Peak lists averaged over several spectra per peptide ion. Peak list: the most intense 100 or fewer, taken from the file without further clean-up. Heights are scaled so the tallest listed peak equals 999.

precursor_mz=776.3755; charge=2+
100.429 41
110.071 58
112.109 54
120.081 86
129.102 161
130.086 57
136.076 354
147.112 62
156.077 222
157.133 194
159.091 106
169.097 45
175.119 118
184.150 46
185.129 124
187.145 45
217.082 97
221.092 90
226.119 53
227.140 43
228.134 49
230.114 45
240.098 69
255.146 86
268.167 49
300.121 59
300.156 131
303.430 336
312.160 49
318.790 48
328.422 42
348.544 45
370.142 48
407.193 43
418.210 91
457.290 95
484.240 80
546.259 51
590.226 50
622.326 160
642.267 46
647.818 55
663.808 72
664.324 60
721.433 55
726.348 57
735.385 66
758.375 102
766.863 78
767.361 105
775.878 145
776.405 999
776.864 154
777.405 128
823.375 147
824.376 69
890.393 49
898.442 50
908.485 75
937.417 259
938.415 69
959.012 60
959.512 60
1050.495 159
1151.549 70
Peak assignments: 110.071 = immonium H, 136.076 = immonium Y, 156.077 = y1, 157.133 = a2, 185.129 = b2, 217.082 = N[+0.9840]T internal, 221.092 = GY internal, 228.134 = LN internal, 255.146 = y2, 300.156 = b3, 418.210 = y3, 484.240 = b5-H2O, 823.375 = y7, 824.376 = y7 iso1, 937.417 = y8, 938.415 = y8 iso1, 1050.495 = y9, 1151.549 = y10
ID: ALN[+0.9840]TTLNGGYQYVH
Est. probability: 99%
Calculated monoisotopic mass: 1550.7365 Da
Residues the ladder does not order: A1-L2, G8-Q11

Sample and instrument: organism=Escherichia coli. Tandem mass spectra were obtained by HCD.